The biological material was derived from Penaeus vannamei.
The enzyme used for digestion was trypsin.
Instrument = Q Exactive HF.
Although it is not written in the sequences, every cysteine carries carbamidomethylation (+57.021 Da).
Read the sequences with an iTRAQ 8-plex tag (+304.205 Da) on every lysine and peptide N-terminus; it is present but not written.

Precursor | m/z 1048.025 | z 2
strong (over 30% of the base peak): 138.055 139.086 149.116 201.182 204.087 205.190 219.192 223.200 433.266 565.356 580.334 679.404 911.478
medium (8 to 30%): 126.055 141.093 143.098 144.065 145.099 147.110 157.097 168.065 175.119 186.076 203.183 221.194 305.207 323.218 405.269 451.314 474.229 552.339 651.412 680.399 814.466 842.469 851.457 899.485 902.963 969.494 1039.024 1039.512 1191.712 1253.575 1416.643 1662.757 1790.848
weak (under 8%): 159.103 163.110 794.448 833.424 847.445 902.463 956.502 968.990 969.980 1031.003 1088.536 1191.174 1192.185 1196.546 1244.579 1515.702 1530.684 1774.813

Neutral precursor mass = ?
Evaluating 2 × (m/z − 1.00728) gives 2094.035 Da.

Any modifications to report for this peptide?
No.

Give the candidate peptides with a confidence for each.
1. QFVYGGCQGNDNK: near certain, 99%

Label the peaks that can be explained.
405.269 (a1); 433.266 (b1); 451.314 (y1); 552.339 (a2); 565.356 (y2); 580.334 (b2); 651.412 (a3); 679.404 (b3); 814.466 (a4); 833.424 (y5-H2O); 842.469 (b4); 851.457 (y5); 899.485 (b5); 956.502 (b6); 1039.024 (prec-H2O^2); 1039.512 (prec-NH3^2); 1196.546 (y8); 1244.579 (b8); 1253.575 (y9); 1416.643 (y10); 1515.702 (y11); 1530.684 (b11); 1662.757 (y12)

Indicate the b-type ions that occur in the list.
b1, b2, b3, b4, b5, b6, b8 and b11.

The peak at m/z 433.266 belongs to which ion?
m/z: 433.266 | Ion: b1 | Description: the first residue (Q), charge 1+